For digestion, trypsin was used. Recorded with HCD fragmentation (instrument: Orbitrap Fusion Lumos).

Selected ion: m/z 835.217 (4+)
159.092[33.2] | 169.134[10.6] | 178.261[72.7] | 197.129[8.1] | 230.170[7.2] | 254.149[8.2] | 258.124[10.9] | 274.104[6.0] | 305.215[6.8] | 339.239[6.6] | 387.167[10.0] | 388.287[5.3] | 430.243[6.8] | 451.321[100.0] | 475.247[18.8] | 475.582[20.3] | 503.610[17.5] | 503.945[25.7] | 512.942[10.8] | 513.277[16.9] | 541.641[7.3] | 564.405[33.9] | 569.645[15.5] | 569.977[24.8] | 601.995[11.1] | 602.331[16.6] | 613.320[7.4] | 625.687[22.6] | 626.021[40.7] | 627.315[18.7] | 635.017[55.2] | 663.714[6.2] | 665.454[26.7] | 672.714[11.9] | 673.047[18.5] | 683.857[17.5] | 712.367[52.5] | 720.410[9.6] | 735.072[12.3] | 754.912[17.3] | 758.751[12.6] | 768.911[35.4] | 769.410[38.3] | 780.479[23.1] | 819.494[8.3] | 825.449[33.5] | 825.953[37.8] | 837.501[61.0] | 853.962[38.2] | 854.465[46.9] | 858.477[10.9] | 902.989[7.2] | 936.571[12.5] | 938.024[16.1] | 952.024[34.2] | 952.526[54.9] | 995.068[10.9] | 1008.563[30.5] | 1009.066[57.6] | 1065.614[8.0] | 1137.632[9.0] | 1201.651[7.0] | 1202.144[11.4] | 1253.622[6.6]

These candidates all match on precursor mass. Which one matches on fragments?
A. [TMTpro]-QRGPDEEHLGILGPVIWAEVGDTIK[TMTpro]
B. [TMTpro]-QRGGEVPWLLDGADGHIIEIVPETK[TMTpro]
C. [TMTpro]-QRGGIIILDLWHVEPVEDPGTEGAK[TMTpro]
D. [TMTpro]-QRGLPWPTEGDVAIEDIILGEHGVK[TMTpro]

A: [TMTpro]-QRGPDEEHLGILGPVIWAEVGDTIK[TMTpro]. Matched b and y fragment ions: 24 for A, 1 for B, 1 for C and 1 for D.

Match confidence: very strong, 99%
Peak identities: 451.321 = y1 +K[TMTpro]; 564.405 = y2 +I; 665.454 = y3 +T; 780.479 = y4 +D; 837.501 = y5 +G; 936.571 = y6 +V; 1065.614 = y7 +E; 858.477 = b5; 1253.622 = b8 +EEH; 627.315 = b8 2+; 683.857 = b9 2+ +L; 712.367 = b10 2+ +G; 475.247 = b10 3+; 768.911 = b11 2+ +I; 512.942 = b11 3+; 825.449 = b12 2+ +L; 853.962 = b13 2+ +G; 569.645 = b13 3+; 601.995 = b14 3+ +P; 952.024 = b15 2+ +V; 635.017 = b15 3+; 1008.563 = b16 2+ +I; 672.714 = b16 3+; 1201.651 = b19 2+ +WAE; 819.494 = y5-H2O; 169.134 = internal-PV-CO; 197.129 = internal-PV; 254.149 = internal-GPV; 258.124 = internal-WA; 274.104 = internal-GDT; 387.167 = internal-WAE; 159.092 = Imm-W; 305.215 = whole tag; 475.582 = b10 3+ M+1; 513.277 = b11 3+ M+1; 569.977 = b13 3+ M+1; 602.331 = b14 3+ M+1; 673.047 = b16 3+ M+1; 769.410 = b11 2+ M+1; 825.953 = b12 2+ M+1; 854.465 = b13 2+ M+1; 952.526 = b15 2+ M+1; 1009.066 = b16 2+ M+1; 1202.144 = b19 2+ M+1